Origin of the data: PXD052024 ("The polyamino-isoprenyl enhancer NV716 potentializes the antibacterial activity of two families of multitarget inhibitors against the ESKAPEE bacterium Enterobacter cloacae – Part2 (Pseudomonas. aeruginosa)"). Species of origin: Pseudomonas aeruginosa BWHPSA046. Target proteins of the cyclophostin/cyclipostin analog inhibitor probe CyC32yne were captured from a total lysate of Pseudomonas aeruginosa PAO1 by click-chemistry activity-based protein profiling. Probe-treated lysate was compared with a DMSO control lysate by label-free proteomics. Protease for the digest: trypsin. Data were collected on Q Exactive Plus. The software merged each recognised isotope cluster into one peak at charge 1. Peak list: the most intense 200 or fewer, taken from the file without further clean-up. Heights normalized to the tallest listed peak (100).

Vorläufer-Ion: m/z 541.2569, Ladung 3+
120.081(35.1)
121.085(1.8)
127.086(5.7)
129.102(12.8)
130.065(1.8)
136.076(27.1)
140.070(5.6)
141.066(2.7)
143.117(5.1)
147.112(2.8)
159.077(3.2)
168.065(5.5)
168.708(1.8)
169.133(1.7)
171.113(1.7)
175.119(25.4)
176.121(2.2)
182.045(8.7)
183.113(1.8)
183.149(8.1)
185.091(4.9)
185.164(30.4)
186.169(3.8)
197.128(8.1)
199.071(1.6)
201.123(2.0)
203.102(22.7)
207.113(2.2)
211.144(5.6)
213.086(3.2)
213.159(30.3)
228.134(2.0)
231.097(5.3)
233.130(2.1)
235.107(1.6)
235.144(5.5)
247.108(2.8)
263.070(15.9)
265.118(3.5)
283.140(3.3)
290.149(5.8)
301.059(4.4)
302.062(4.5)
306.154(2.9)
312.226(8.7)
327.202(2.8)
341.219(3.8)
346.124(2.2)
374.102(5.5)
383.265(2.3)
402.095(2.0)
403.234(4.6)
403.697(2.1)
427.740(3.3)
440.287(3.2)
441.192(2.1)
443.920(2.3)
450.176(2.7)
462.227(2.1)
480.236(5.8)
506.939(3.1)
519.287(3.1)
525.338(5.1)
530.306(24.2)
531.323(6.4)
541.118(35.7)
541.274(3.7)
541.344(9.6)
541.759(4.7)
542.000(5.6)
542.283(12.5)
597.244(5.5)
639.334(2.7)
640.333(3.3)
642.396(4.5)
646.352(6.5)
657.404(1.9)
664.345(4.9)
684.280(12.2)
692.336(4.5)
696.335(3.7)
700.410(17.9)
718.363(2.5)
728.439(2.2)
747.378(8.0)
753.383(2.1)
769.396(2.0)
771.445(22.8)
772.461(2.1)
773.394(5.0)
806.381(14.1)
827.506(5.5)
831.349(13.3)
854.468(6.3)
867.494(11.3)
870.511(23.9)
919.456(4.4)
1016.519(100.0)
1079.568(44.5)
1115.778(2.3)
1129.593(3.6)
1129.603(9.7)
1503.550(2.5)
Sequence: TEDM[+15.9949]LPIC[+57.0215]DKLDR
Match probability: 99%
Elemental formula: C66H112N18O25S2; Calculated mass: 1620.7487 Da; Precursor mass error: +0.1 ppm; Matched intensity: 25%; Backbone bonds with an ion: 11 of 12; Neutral mass: 1620.749 Da; Residues whose order the peaks leave open: T1-E2
Marked peaks: [(1016.519, "y8"), (175.119, "y1"), (203.102, "a2"), (806.381, "y6"), (1129.603, "y9"), (646.352, "y5"), (531.323, "y4"), (290.149, "y2"), (231.097, "b2"), (403.234, "y3"), (919.456, "y7"), (696.335, "y11++"), (213.086, "b2-H2O"), (346.124, "b3"), (176.121, "y1 iso1"), (403.697, "y6++")]